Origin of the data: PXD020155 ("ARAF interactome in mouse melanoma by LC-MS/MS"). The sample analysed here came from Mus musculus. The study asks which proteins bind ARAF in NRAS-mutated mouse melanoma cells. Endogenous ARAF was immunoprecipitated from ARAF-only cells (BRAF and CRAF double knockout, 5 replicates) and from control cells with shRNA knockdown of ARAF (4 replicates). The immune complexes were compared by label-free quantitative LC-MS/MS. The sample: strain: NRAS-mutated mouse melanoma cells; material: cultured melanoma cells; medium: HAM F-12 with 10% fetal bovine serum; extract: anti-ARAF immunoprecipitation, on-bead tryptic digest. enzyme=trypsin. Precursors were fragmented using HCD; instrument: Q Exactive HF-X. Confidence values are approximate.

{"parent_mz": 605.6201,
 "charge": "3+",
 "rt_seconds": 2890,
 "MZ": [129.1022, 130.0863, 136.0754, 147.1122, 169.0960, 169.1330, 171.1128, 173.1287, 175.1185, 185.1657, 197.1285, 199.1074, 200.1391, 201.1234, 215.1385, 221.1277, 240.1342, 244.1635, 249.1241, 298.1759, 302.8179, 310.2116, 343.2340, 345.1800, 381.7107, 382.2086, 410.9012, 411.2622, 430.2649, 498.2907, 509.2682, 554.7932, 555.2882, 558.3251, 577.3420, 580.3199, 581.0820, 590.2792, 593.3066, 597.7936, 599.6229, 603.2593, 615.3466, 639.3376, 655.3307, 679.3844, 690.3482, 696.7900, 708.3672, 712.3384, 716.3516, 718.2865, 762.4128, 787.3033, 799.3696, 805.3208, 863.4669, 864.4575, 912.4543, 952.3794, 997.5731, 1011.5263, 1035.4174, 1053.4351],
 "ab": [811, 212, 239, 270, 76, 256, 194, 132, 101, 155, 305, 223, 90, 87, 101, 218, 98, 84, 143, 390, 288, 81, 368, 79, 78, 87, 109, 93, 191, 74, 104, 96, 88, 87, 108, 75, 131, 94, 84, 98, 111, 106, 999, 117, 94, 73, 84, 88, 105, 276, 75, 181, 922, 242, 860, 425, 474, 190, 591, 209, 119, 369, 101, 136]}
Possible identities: {"KEESEDSFTFGQSPVK": "99%"}
Modified residues: none | Chemical formula: C79H119N19O30 | Mass error: +0.8 ppm | Explained intensity: 45% | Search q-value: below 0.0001 | Protein match: S1 RNA-binding domain-containing protein 1 (Srbd1, Q497V5) | Location: 162-177 | Species: Mus musculus | Measured neutral mass: 1813.838 Da
Peaks accounted for:
y1 147.1122
y3 343.2340
y4 430.2649
y5 558.3251
y6 615.3466
y7 762.4128
y7 2+ 381.7107
y8 863.4669
b5 603.2593
b6 718.2865
b7 805.3208
b8 952.3794
b9 1053.4351
y1-H2O 129.1022
y1-NH3 130.0863
y11-H2O 2+ 597.7936
b2-H2O 240.1342
b7-H2O 787.3033
b9-H2O 1035.4174
p-H2O 3+ 599.6229